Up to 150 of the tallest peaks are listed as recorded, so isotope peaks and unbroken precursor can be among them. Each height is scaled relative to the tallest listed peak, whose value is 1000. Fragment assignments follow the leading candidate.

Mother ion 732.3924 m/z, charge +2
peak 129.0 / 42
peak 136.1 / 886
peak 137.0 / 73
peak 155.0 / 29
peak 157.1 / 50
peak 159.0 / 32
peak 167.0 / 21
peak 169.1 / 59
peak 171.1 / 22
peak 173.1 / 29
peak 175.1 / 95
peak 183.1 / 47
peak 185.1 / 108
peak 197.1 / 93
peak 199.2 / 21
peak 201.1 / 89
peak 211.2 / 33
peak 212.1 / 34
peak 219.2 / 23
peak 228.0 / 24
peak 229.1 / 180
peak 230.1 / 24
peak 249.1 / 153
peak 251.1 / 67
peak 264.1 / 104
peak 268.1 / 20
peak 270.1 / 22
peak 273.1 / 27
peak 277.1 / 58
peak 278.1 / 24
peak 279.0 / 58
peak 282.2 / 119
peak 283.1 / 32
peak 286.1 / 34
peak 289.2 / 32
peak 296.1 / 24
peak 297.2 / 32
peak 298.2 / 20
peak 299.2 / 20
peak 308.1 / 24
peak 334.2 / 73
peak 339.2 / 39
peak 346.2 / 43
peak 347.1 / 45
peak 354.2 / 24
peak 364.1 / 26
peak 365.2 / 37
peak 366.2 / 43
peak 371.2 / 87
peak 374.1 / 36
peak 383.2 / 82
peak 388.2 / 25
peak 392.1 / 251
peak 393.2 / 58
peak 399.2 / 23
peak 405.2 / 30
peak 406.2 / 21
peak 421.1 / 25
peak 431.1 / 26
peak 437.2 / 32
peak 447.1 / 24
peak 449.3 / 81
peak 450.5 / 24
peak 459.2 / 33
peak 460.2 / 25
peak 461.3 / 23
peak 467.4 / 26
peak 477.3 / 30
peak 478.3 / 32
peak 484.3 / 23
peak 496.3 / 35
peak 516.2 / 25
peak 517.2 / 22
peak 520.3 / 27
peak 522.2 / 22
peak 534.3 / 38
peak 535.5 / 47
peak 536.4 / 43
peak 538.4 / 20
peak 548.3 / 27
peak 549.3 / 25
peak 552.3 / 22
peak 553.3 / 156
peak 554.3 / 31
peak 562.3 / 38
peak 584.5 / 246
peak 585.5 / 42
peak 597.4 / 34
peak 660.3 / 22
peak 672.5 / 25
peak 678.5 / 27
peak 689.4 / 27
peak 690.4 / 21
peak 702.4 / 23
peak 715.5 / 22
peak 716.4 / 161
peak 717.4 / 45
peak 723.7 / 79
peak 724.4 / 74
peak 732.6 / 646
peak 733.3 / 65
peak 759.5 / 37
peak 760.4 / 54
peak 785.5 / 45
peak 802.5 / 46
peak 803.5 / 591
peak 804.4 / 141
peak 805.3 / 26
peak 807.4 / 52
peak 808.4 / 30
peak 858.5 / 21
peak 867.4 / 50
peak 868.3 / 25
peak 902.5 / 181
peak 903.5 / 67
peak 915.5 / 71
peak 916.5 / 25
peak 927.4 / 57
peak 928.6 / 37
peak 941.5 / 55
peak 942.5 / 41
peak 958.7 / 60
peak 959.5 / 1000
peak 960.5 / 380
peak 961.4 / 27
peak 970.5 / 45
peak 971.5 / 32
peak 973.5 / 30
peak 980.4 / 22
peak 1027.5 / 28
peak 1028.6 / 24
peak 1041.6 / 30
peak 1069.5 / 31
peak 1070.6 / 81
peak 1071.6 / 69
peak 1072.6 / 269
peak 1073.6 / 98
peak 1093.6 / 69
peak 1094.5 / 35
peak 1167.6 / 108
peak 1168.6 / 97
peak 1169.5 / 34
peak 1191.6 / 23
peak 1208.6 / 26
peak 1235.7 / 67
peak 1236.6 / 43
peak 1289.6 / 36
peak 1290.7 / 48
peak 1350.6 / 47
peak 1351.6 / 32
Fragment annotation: 959.5 (y9), 136.1 (immonium Y), 803.5 (y7), 960.5 (y9 13C), 1072.6 (y10), 392.1 (b3), 902.5 (y8), 229.1 (b2), 716.4 (y6), 553.3 (y5), 804.4 (y7 13C), 282.2 (y2), 185.1 (y1), 264.1 (y2-18), 1073.6 (y10 13C), 201.1 (a2), 383.2 (y3), 1235.7 (y11), 903.5 (y8 13C), 393.2 (b3 13C), 941.5 (y9-18), 1350.6 (y12), 717.4 (y6 13C), 785.5 (y7-18), 366.2 (y3-17), 1236.6 (y11 13C), 534.3 (a5), 562.3 (b5), 365.2 (y3-18), 374.1 (b3-18), 496.3 (y4), 211.2 (b2-18), 1351.6 (y12 13C), 478.3 (y4-18), 554.3 (y5 13C), 477.3 (a4)
ID: LDYLGVSYGLTPR(+10) (prob. 99%)
Molecular formula: C61[13C]6H104N12[15N]4O20; Share of listed intensity explained: 51%; Species: Homo sapiens; Residues whose order the peaks leave open: none

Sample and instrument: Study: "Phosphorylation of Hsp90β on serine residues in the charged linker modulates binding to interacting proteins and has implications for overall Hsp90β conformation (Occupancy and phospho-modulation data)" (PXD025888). The biological source of the sample is Homo sapiens. The peptides were measured on Orbitrap Fusion. MS2 resolution: low (0.5 m/z tolerance).